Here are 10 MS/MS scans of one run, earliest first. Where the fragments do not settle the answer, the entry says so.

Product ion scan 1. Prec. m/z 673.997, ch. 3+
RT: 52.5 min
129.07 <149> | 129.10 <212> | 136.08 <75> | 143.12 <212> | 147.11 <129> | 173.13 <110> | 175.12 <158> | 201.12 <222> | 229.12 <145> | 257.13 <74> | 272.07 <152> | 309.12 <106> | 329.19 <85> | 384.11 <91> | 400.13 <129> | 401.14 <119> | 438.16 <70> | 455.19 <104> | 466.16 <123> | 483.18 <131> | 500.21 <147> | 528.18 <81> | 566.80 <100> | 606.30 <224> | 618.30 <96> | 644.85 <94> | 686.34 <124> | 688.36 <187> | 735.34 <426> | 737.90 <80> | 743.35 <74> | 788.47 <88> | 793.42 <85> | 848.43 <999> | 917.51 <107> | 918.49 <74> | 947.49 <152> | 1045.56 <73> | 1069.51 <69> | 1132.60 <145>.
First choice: EC[Carbamidomethyl]QQVSGVSQETID[Carbamidomethyl]KVR
Confidence in the match: very weak
Could also be: EC[Carbamidomethyl]QQVSGVSQETIDK[Carbamidomethyl]VR - very weak
The doubt is over which residue is modified.
Matched peaks under the best match: 175.12 y1 | 272.07 b2-H2O | 400.13 b3-H2O | 528.18 b4-H2O | 566.80 y9++ | 644.85 y11++ | 688.36 y12++ | 737.90 y13++ | 788.47 y6 | 793.42 y14-NH3++ | 917.51 y7 | 1045.56 y8 | 1132.60 y9

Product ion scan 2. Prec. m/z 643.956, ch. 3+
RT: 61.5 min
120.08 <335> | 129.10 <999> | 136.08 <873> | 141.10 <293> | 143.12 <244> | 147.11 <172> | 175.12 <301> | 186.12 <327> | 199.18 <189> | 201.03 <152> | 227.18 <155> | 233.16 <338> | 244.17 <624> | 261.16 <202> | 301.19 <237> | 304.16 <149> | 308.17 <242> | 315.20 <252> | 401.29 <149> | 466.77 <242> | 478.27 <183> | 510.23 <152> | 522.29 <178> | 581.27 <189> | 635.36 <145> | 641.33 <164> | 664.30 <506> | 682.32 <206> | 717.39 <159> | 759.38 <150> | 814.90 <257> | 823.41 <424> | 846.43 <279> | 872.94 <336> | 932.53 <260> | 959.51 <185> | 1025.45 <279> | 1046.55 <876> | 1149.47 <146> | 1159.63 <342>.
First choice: [Carbamidomethyl]-LHSDATVDDDYYYAPK
Confidence in the match: weak
Could also be: LH[Carbamidomethyl]SDATVDDDYYYAPK - very weak
The doubt is over which residue is modified.
Matched peaks under the best match: 129.10 y1-H2O | 136.08 imm(Y) | 143.12 a1 | 147.11 y1 | 244.17 y2 | 308.17 b2 | 315.20 y3 | 478.27 y4 | 510.23 b4 | 581.27 b5 | 641.33 y5 | 664.30 b6-H2O | 682.32 b6 | 1149.47 y9

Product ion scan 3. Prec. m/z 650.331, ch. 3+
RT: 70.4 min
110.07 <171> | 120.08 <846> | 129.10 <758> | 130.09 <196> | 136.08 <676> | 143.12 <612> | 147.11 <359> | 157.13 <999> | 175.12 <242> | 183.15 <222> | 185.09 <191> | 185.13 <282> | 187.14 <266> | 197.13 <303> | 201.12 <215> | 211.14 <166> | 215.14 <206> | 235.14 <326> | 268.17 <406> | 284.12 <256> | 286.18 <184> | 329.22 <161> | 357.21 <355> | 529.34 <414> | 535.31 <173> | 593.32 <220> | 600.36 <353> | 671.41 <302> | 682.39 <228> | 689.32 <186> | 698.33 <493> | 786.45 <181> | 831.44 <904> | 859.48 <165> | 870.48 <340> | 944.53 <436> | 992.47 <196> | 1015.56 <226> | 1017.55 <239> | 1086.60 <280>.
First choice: KSGFIDASGEFQVEH[Carbamidomethyl]IK
Confidence in the match: very weak
Could also be: KSGFIDASGEFQVE[Carbamidomethyl]HIK - very weak
The doubt is over which residue is modified.
Matched peaks under the best match: 110.07 imm(H) | 120.08 imm(F) | 129.10 y1-H2O | 130.09 y1-NH3 | 147.11 y1 | 682.39 y5 | 992.47 b10

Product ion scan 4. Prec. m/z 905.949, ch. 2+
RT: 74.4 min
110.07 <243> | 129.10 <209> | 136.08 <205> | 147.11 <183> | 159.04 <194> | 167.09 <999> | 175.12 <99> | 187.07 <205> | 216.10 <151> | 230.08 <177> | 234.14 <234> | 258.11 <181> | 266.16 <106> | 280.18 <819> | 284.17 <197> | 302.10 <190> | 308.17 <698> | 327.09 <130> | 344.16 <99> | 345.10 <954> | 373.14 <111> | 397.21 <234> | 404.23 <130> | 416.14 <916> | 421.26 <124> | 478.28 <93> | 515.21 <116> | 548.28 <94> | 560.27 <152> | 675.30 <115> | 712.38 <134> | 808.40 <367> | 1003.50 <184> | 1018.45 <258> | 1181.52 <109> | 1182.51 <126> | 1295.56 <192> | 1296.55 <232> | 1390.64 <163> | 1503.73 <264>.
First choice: H[Carbamidomethyl]LLGYAYQPYTYHK
Confidence in the match: weak
Could also be: [Carbamidomethyl]-HLLGYAYQPYTYHK - very weak
The doubt is over which residue is modified.
Matched peaks under the best match: 110.07 imm(H) | 129.10 y1-H2O | 136.08 imm(Y) | 147.11 y1 | 167.09 a1 | 266.16 y2-H2O | 280.18 a2 | 284.17 y2 | 308.17 b2 | 421.26 b3 | 478.28 b4 | 548.28 y4 | 712.38 b6 | 808.40 y6 | 1003.50 b8 | 1390.64 y11 | 1503.73 y12

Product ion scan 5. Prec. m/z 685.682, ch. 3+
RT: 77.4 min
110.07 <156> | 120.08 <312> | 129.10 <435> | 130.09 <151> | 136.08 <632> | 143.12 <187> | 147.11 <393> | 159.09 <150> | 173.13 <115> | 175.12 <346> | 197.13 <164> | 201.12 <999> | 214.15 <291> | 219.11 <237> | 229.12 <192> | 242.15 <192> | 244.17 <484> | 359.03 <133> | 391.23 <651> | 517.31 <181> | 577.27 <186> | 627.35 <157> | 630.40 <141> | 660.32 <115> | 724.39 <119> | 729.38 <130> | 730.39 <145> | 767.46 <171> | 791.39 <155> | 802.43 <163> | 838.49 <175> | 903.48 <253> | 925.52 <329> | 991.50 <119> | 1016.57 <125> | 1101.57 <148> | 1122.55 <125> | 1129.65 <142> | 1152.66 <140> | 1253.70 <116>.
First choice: DINNGDTATNLSAHIQTLR isolated at M+1
Confidence in the match: very strong
Could also be: none in contention
Matched peaks: 110.07 imm(H) | 175.12 y1 | 201.12 a2 | 229.12 b2 | 517.31 y4 | 627.35 y11++ | 630.40 y5 | 767.46 y6 | 838.49 y7 | 925.52 y8 | 1152.66 y10 | 1253.70 y11

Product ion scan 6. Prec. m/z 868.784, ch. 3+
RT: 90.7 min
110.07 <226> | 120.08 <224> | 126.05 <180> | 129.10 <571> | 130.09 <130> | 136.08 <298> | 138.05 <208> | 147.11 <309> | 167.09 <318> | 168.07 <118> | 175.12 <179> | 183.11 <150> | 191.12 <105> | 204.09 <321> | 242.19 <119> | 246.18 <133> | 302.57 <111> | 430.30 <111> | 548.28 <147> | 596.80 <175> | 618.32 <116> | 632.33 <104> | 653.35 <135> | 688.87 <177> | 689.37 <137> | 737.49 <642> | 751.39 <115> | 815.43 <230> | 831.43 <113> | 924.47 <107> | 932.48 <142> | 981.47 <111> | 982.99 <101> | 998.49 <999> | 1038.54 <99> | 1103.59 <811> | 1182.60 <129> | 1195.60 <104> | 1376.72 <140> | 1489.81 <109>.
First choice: KLEGTNVTTYSLH[Carbamidomethyl]PGAVQTDIFR
Confidence in the match: very weak
Could also be: KLE[Carbamidomethyl]GTNVTTYSLHPGAVQTDIFR - very weak
The doubt is over which residue is modified.
Matched peaks under the best match: 110.07 imm(H) | 120.08 imm(F) | 136.08 imm(Y) | 175.12 y1 | 242.19 b2 | 751.39 b13++ | 932.48 y8-NH3 | 1038.54 y18++ | 1103.59 y10

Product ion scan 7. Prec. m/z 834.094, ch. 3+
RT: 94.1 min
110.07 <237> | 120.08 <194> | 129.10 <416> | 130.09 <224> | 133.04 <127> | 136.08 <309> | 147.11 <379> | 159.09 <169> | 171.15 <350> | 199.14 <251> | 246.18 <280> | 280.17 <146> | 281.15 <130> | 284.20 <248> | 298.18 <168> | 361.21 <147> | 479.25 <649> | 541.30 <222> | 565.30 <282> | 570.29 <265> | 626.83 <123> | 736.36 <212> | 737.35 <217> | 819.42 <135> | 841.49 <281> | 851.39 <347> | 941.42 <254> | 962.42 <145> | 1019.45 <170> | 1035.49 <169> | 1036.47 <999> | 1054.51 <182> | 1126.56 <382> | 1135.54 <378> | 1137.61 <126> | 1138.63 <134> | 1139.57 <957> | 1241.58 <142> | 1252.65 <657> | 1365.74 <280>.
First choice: VVSTLHTATGGDLLVGQNGN[Deamidated]GFDVK
Confidence in the match: weak
Could also be: VVSTLHTATGGDLLVGQN[Deamidated]GNGFDVK - weak
The doubt is over which residue is modified.
Matched peaks under the best match: 110.07 imm(H) | 120.08 imm(F) | 129.10 y1-H2O | 130.09 y1-NH3 | 147.11 y1 | 171.15 a2 | 199.14 b2 | 246.18 y2 | 361.21 y3 | 565.30 y5 | 570.29 b12++ | 626.83 b13++ | 737.35 y7 | 851.39 y8 | 962.42 y9-NH3 | 1019.45 y10-NH3 | 1036.47 y10 | 1135.54 y11 | 1139.57 b12 | 1252.65 b13 | 1365.74 b14

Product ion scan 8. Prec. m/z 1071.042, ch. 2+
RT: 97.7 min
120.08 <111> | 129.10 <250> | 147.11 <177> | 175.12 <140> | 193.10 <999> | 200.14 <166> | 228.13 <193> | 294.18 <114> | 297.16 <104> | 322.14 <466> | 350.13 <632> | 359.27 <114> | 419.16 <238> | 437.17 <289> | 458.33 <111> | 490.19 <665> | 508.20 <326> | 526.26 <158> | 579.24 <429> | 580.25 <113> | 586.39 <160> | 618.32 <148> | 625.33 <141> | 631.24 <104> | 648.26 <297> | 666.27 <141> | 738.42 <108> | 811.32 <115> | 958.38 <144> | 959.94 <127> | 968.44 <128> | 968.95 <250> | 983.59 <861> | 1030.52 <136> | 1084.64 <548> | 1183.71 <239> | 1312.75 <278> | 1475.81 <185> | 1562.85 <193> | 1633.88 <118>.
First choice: [Carbamidomethyl]-YESAASYEVTPSNVQVLVK
Confidence in the match: moderate
Could also be: none in contention
Matched peaks: 129.10 y1-H2O | 147.11 y1 | 193.10 a1 | 200.14 VQ-CO internal | 228.13 VQ internal | 322.14 a2 | 350.13 b2 | 359.27 y3 | 419.16 b3-H2O | 437.17 b3 | 458.33 y4 | 490.19 b4-H2O | 508.20 b4 | 526.26 PSNVQ internal | 579.24 b5 | 586.39 y5 | 625.33 PSNVQV internal | 648.26 b6-H2O | 666.27 b6 | 811.32 b7-H2O | 958.38 b8 | 983.59 y9 | 1084.64 y10 | 1183.71 y11 | 1312.75 y12 | 1475.81 y13 | 1562.85 y14 | 1633.88 y15

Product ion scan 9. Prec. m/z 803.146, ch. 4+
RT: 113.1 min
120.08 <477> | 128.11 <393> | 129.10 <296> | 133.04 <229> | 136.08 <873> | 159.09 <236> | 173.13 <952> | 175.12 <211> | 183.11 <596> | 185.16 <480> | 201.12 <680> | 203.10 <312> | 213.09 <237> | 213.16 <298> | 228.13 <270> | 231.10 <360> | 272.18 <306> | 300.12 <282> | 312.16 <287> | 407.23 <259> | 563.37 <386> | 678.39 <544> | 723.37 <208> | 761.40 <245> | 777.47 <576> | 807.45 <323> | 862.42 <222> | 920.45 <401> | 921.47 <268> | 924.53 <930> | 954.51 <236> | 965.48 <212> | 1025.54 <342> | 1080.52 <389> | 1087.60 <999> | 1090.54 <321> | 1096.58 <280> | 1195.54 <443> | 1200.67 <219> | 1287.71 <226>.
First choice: VTESTELGEGPHWDAPSQSLYFVDIFRK isolated at M+1
Confidence in the match: strong
Could also be: none in contention
Matched peaks: 120.08 imm(F) | 129.10 y1-H2O | 136.08 imm(Y) | 159.09 imm(W) | 173.13 a2 | 183.11 b2-H2O | 201.12 b2 | 203.10 TE-CO internal | 213.09 TE-H2O internal | 231.10 TE internal | 312.16 b3-H2O | 563.37 y4 | 678.39 y5 | 777.47 y6 | 924.53 y7 | 1087.60 y8 | 1200.67 y9 | 1287.71 y10

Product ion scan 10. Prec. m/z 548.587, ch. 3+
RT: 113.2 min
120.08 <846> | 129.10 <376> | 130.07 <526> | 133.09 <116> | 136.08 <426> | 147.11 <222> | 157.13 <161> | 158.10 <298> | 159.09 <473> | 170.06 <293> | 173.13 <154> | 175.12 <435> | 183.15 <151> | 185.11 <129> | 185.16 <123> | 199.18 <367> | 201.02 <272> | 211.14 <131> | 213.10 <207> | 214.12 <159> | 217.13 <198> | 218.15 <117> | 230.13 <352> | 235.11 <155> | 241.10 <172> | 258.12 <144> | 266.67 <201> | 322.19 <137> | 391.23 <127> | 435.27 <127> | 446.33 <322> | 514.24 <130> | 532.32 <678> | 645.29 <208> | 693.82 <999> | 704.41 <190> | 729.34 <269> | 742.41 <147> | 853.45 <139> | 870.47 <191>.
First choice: WAPFDDADTAPLFR + a sodium ion in place of a proton (+21.982 Da) (site open)
Confidence in the match: strong
Could also be: none in contention
Matched peaks: 120.08 imm(F) | 159.09 imm(W) | 175.12 y1 | 183.15 PL-CO internal | 211.14 PL internal | 230.13 a2 | 258.12 b2 | 266.67 y4++ | 322.19 y2 | 435.27 y3 | 514.24 y9++ | 532.32 y4 | 645.29 y11++ | 693.82 y12++ | 704.41 y6 | 729.34 y13++

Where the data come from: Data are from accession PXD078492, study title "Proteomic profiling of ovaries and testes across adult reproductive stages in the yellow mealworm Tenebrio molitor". The biological material was derived from Tenebrio molitor. Experimental condition: material: ovary; time: 1 days post-eclosion. The digest was prepared with trypsin. How were the spectra acquired? On Q Exactive HF, using HCD.